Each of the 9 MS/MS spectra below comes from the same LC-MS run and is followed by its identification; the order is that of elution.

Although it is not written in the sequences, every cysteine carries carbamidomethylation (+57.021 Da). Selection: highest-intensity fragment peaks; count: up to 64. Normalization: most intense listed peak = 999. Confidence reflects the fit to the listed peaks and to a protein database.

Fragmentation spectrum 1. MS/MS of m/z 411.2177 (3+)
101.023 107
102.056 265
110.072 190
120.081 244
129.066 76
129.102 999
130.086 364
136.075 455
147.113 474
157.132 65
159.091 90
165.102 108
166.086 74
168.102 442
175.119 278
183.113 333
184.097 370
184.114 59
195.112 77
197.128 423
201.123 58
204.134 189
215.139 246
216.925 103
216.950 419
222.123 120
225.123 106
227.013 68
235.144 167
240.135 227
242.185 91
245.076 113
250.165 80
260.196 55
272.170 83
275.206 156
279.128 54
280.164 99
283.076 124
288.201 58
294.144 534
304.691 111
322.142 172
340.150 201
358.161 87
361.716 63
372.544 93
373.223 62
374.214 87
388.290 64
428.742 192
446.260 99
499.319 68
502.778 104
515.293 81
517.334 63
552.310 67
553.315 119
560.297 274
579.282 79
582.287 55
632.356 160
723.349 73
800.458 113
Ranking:
#1 EK(succ)ELDELKK, almost certain, 99%
Interpreted peaks: a1 = 102.06 | y1-H2O = 129.10 | y1-NH3 = 130.09 | y1 = 147.11 | y4-H2O²⁺ = 250.17 | y2 = 275.21 | b2-H2O = 340.15 | b2 = 358.16 | y6²⁺ = 373.22 | y3 = 388.29 | y7-H2O²⁺ = 428.74 | y4-H2O = 499.32 | y4 = 517.33 | y5 = 632.36

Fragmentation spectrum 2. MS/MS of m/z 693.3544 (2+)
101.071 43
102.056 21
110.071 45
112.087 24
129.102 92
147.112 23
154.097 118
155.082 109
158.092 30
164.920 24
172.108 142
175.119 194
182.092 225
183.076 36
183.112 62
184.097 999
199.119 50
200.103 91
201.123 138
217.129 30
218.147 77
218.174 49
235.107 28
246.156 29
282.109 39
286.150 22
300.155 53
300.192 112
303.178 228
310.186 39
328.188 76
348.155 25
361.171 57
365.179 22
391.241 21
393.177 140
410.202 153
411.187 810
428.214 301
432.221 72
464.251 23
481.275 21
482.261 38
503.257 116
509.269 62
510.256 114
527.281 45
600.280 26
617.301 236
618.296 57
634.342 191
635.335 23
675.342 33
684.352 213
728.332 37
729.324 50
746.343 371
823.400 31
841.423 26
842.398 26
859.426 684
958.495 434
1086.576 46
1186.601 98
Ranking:
#1 QAK(succ)VLENAEGAR, almost certain, 99%
Interpreted peaks: a1 = 101.07 | immonium E = 102.06 | immonium R-NH3 = 112.09 | y1-NH3 = 158.09 | a2 = 172.11 | y1 = 175.12 | b2-H2O = 182.09 | b2-NH3 = 183.08 | b2 = 200.10 | y2 = 246.16 | y3-NH3 = 286.15 | int(AK(succ)) = 300.16 | int(K(succ)V-CO) = 300.19 | y3 = 303.18 | int(K(succ)V) = 328.19 | b3-H2O = 410.20 | b3-NH3 = 411.19 | b3 = 428.21 | y4 = 432.22 | y5 = 503.26 | b4-H2O = 509.27 | b4-NH3 = 510.26 | b4 = 527.28 | y6-NH3 = 600.28 | y6 = 617.30 | prec-H2O²⁺ = 684.35 | y7-H2O = 728.33 | y7 = 746.34 | y8-H2O = 841.42 | y8-NH3 = 842.40 | y8 = 859.43 | y9 = 958.50 | y10 = 1186.60

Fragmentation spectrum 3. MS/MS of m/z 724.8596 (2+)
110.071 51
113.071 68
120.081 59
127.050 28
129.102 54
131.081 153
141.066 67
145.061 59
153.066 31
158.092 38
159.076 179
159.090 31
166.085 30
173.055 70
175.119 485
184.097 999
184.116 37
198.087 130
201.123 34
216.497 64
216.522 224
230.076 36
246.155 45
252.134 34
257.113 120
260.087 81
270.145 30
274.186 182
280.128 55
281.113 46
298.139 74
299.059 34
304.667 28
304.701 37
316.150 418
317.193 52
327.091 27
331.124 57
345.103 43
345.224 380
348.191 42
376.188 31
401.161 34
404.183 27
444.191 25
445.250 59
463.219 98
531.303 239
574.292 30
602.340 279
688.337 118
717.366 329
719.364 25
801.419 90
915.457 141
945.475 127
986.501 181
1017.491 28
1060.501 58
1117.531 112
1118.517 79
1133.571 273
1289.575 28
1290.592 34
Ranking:
#1 SK(succ)FANLNEQAAR, almost certain, 99%
Interpreted peaks: immonium F = 120.08 | y1-NH3 = 158.09 | y1 = 175.12 | y2 = 246.16 | b2-H2O = 298.14 | b2 = 316.15 | y3 = 317.19 | y4 = 445.25 | b3 = 463.22 | y5 = 574.29 | y6 = 688.34 | y7 = 801.42 | y8 = 915.46 | y9 = 986.50 | y10 = 1133.57

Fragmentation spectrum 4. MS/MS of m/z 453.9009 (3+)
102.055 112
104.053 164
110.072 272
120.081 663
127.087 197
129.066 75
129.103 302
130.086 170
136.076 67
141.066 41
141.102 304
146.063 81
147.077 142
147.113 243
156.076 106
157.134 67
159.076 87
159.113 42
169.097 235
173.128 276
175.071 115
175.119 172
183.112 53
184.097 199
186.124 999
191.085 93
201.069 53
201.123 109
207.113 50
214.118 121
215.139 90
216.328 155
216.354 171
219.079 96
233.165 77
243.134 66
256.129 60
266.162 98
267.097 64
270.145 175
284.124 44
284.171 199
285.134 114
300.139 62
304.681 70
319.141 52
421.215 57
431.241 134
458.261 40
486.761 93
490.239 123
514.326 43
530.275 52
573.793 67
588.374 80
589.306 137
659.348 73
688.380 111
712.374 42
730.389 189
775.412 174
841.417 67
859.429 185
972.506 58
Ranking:
#1 NVSSLEAK(succ)FHK, almost certain, 99%
Interpreted peaks: immonium E = 102.06 | immonium H = 110.07 | immonium F = 120.08 | y1-H2O = 129.10 | y1-NH3 = 130.09 | int(SS-CO) = 147.08 | y1 = 147.11 | int(SL-CO) = 173.13 | int(SS) = 175.07 | int(SL-H2O) = 183.11 | a2 = 186.12 | int(SL) = 201.12 | b2 = 214.12 | int(LE-CO) = 215.14 | int(LE) = 243.13 | y2-H2O = 266.16 | b3-NH3 = 284.12 | y2 = 284.17 | int(FH) = 285.13 | y6-H2O²⁺ = 421.22 | y3 = 431.24 | y7²⁺ = 486.76 | y8²⁺ = 530.28 | y9²⁺ = 573.79 | y4 = 659.35 | y5 = 730.39 | y6-H2O = 841.42 | y6 = 859.43 | y7 = 972.51

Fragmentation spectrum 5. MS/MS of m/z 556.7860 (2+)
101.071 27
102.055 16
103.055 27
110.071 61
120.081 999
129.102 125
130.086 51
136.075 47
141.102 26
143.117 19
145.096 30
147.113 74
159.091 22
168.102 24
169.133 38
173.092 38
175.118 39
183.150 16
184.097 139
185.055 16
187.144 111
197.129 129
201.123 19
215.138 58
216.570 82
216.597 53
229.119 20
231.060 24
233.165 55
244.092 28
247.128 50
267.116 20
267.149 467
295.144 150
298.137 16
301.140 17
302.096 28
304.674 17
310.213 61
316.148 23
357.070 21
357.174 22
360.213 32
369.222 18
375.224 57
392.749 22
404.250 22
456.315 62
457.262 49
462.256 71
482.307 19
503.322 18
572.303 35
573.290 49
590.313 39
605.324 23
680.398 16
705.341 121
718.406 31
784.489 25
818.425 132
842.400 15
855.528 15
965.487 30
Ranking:
#1 FFIDQSK(succ)K, almost certain, 99%
Interpreted peaks: immonium Q = 101.07 | immonium F = 120.08 | y1-H2O = 129.10 | y1-NH3 = 130.09 | y1 = 147.11 | int(ID-CO) = 201.12 | int(ID) = 229.12 | int(DQ) = 244.09 | a2 = 267.15 | b2 = 295.14 | int(SK(succ)) = 316.15 | int(IDQ) = 357.17 | y2 = 375.22 | y3 = 462.26 | y4-H2O = 572.30 | y4-NH3 = 573.29 | y4 = 590.31 | y5 = 705.34 | y6 = 818.43 | y7 = 965.49

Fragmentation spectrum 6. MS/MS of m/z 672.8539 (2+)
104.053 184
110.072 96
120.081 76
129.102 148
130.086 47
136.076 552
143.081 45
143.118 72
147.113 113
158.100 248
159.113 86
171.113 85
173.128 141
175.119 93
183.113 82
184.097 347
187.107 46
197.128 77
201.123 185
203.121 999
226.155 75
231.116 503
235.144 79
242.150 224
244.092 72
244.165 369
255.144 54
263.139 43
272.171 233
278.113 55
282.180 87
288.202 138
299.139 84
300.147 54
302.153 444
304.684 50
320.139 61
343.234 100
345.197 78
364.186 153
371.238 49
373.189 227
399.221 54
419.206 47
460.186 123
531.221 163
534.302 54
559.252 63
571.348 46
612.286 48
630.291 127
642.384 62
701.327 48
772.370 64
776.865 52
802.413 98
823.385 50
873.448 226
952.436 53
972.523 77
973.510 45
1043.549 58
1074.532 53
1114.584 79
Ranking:
#1 MVAAVACAK(succ)VPK, almost certain, 99%
Interpreted peaks: immonium M = 104.05 | y1-H2O = 129.10 | y1-NH3 = 130.09 | int(AA) = 143.08 | int(VA-CO) = 143.12 | y1 = 147.11 | int(VA) = 171.11 | int(VP) = 197.13 | a2 = 203.12 | y2-H2O = 226.16 | b2 = 231.12 | int(VAA) = 242.15 | y2 = 244.17 | b3 = 302.15 | y3 = 343.23 | a4 = 345.20 | b4 = 373.19 | int(AK(succ)V) = 399.22 | int(CAK(succ)) = 460.19 | int(ACAK(succ)) = 531.22 | int(CAK(succ)V) = 559.25 | y4 = 571.35 | y5 = 642.38 | y6 = 802.41 | y7 = 873.45 | y8 = 972.52 | y9 = 1043.55 | y10 = 1114.58

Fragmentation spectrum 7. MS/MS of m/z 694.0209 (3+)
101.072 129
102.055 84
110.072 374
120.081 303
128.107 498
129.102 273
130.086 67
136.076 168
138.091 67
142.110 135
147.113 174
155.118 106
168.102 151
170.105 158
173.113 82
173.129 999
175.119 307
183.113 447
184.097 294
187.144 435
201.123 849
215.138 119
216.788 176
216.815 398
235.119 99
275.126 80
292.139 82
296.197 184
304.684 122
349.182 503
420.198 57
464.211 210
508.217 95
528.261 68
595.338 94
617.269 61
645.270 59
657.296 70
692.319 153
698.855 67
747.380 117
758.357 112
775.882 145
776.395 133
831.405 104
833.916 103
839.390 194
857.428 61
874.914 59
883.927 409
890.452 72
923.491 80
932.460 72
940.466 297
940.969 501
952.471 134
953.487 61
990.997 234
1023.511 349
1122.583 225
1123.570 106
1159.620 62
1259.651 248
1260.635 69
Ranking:
#1 VTLSEGPHHVALFK(succ)DSSR, almost certain, 99%
Interpreted peaks: immonium E = 102.06 | immonium H = 110.07 | immonium F = 120.08 | a2 = 173.13 | y1 = 175.12 | b2-H2O = 183.11 | int(TL-CO) = 187.14 | b2 = 201.12 | int(TL) = 215.14 | int(PH) = 235.12 | int(HH) = 275.13 | int(GPH) = 292.14 | b3-H2O = 296.20 | y3 = 349.18 | y6²⁺ = 420.20 | y4 = 464.21 | y5 = 692.32 | y11²⁺ = 698.86 | y12²⁺ = 747.38 | y13²⁺ = 775.88 | y14-H2O²⁺ = 831.41 | y6 = 839.39 | b15-H2O²⁺ = 857.43 | y15-H2O²⁺ = 874.91 | y15²⁺ = 883.93 | y16²⁺ = 940.47 | y16²⁺ isotope = 940.97 | y7 = 952.47 | b17²⁺ = 953.49 | y17²⁺ = 991.00 | y8 = 1023.51 | y9 = 1122.58 | y10 = 1259.65

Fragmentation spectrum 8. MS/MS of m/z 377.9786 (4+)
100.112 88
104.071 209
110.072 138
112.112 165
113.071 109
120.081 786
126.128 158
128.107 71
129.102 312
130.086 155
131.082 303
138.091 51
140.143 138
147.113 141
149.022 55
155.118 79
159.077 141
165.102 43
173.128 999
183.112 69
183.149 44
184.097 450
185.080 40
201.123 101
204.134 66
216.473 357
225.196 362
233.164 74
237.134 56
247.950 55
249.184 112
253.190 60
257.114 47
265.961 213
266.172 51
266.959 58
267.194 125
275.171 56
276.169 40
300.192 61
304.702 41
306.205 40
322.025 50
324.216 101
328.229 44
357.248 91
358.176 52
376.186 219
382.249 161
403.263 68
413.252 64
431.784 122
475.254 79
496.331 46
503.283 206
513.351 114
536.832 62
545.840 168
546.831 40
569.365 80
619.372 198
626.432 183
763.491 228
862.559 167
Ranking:
#1 ASIFK(succ)VHLRPLK, almost certain, 99%
Interpreted peaks: immonium H = 110.07 | immonium F = 120.08 | y1-H2O = 129.10 | y1-NH3 = 130.09 | a2 = 131.08 | y1 = 147.11 | b2 = 159.08 | y3 = 357.25 | y6²⁺ = 382.25 | y9³⁺ = 413.25 | y7²⁺ = 431.78 | int(FK(succ)V) = 475.25 | y4 = 513.35 | y8²⁺ = 545.84 | y9²⁺ = 619.37 | y5 = 626.43 | y6 = 763.49 | y7 = 862.56

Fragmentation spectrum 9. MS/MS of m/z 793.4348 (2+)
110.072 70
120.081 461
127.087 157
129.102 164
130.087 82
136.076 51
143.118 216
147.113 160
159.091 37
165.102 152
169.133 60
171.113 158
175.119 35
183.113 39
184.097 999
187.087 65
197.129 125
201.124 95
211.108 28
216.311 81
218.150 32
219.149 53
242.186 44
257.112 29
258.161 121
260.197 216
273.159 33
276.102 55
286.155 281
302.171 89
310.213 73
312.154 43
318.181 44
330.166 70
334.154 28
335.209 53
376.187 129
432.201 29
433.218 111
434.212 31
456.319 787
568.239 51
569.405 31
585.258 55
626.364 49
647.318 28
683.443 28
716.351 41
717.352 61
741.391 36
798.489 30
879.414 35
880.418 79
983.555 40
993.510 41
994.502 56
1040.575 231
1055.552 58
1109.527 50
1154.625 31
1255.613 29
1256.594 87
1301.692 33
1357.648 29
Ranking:
#1 AVFK(succ)GGQDNIPVLK, almost certain, 99%
Interpreted peaks: immonium F = 120.08 | y1-H2O = 129.10 | y1-NH3 = 130.09 | a2 = 143.12 | y1 = 147.11 | b2 = 171.11 | y2-H2O = 242.19 | y2 = 260.20 | int(IPV) = 310.21 | b3 = 318.18 | y4 = 456.32 | y5 = 569.41 | y6 = 683.44 | y9 = 983.56 | y10 = 1040.58

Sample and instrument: The sample analysed here came from Mus musculus. Sample conditions: strain: C57BL/6; material: brain tissue; treatment: sham (saline injection); time: 3 days after surgery; extract: succinyllysine-enriched peptides. Protein digestion was performed with trypsin. These are HCD spectra acquired on Q Exactive HF.